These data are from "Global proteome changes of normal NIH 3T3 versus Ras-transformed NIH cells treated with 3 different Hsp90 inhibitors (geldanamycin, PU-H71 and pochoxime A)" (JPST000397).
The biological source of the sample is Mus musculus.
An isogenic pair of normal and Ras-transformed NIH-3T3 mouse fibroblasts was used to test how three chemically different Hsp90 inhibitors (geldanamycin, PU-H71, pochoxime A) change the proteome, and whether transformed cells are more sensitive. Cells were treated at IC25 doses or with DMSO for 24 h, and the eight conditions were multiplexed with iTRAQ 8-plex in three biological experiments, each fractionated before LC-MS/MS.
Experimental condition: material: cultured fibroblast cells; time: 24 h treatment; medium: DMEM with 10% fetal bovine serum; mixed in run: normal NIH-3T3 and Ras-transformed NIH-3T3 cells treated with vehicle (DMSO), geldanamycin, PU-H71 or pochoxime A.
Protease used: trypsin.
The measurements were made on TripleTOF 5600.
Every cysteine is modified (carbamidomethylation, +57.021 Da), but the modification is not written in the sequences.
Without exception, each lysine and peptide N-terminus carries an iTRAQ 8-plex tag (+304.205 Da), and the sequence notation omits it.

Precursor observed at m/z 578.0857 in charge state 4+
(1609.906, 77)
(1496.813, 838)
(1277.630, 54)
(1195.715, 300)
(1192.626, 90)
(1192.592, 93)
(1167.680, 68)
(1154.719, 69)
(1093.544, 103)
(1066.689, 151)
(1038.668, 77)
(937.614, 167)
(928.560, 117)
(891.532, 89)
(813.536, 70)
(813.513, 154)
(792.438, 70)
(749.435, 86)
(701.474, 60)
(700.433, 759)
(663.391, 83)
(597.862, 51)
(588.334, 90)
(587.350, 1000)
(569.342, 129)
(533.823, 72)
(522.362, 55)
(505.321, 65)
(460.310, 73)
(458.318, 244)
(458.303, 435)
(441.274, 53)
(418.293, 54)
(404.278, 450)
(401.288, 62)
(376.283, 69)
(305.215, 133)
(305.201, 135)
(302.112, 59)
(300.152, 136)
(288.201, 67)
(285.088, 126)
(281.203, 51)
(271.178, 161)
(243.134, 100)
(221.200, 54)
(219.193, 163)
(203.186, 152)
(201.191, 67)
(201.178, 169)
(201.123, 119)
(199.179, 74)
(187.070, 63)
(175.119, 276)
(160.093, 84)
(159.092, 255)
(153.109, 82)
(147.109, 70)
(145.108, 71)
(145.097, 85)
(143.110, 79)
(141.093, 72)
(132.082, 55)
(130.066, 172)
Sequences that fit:
- VTKEEWDIIEGLIR (prob. 99%)
Elemental formula: C91[13C]14H173N25[15N]2O30 | Precursor mass error: -5.0 ppm | Explained intensity: 65% | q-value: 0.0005 | Protein match: 2,4-dienoyl-CoA reductase [(3E)-enoyl-CoA-producing], mitochondrial (Decr1, Q9CQ62) | Position in protein: 317-330
Assigned peaks: 159.092 immonium W, 175.119 y1, 187.070 EG internal, 243.134 IE internal, 271.178 y2-NH3, 288.201 y2, 300.152 IEG internal, 302.112 WD internal, 376.283 a1, 401.288 y3, 404.278 b1, 441.274 y4-NH3, 458.303 y4, 460.310 b3-H2O(2+), 505.321 b2, 569.342 y5-H2O, 587.350 y5, 663.391 TKE internal, 700.433 y6, 792.438 TKEE internal, 813.513 y7, 928.560 y8, 937.614 b3, 1038.668 a4, 1066.689 b4, 1195.715 b5, 1496.813 b7, 1609.906 b8